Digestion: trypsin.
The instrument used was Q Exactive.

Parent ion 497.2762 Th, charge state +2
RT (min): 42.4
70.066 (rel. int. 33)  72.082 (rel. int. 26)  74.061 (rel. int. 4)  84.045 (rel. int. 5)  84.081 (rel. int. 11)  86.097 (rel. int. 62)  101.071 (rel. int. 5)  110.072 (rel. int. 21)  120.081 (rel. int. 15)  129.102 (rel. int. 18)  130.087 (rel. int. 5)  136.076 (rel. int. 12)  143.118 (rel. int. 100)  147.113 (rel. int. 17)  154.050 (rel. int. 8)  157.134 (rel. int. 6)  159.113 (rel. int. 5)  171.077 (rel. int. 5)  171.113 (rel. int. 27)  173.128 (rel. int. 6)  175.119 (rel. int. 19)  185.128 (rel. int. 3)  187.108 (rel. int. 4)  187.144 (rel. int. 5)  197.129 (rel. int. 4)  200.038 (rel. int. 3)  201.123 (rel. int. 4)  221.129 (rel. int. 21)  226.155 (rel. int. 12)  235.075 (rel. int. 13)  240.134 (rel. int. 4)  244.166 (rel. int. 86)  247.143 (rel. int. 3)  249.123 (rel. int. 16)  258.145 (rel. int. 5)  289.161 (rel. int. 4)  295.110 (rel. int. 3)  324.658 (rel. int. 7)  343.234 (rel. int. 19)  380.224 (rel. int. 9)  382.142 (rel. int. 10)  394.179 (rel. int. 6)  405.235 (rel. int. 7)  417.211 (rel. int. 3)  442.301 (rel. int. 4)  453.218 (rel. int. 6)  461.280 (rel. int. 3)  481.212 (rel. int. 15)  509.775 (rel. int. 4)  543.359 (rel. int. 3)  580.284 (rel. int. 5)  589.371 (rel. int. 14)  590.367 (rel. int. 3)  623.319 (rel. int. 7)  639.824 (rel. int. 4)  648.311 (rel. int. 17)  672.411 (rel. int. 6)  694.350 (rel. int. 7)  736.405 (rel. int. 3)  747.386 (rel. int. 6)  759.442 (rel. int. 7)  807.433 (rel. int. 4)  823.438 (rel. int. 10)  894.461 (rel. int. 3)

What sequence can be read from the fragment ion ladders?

The 2+ precursor ion, m/z 497.2762, has neutral mass 992.538 Da.

The y ions, taken from the C-terminus, build up from water plus a proton (19.018):
y1 147.113: +128.095 = K
y2 244.166: +97.053 = P
y3 343.234: +99.068 = V
y4 442.301: +99.067 = V
y5 589.371: +147.070 = F
y6 736.405: +147.034 = M(+15.99)
y7 823.438: +87.033 = S
Last y -> MH+ (whole peptide): 170.11 = possibly A + V, or G + L/I (order not shown)

b ions in order from the N-terminus, measured from a proton (1.007):
b2 171.113: +170.106 = possibly A + V, or G + L/I (order not shown)
b3 258.145: +87.032 = S

Result: <170.106>SM[+15.9949]FVVPK, incomplete where a mass is shown.

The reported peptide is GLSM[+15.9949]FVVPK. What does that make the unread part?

The gap of 170.106 is GL, calculated 170.106.
Peptide mass: 992.536 Da (calculated).

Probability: 99%
Assignments:
| m/z | ion |
|---|---|
| 147.113 | y1 |
| 244.166 | y2 |
| 343.234 | y3 |
| 442.301 | y4 |
| 589.371 | y5 |
| 736.405 | y6 |
| 823.438 | y7 |
| 171.113 | b2 |
| 258.145 | b3 |
| 129.102 | y1-H2O |
| 130.087 | y1-NH3 |
| 226.155 | y2-H2O |
| 672.411 | y6-CH4SO |
| 759.442 | y7-CH4SO |
| 240.134 | b3-H2O |
| 143.118 | a2 |
| 173.128 | internal LS-CO |
| 197.129 | internal VP |
| 201.123 | internal LS |
| 235.075 | internal SM[+15.9949] |
| 247.143 | internal FV |
| 295.110 | internal M[+15.9949]F |
| 382.142 | internal SM[+15.9949]F |
| 394.179 | internal M[+15.9949]FV |
| 481.212 | internal SM[+15.9949]FV |
| 70.066 | imm(P) |
| 72.082 | imm(V) |
| 84.081 | imm(K-NH3) |
| 86.097 | imm(L/I) |
| 120.081 | imm(F) |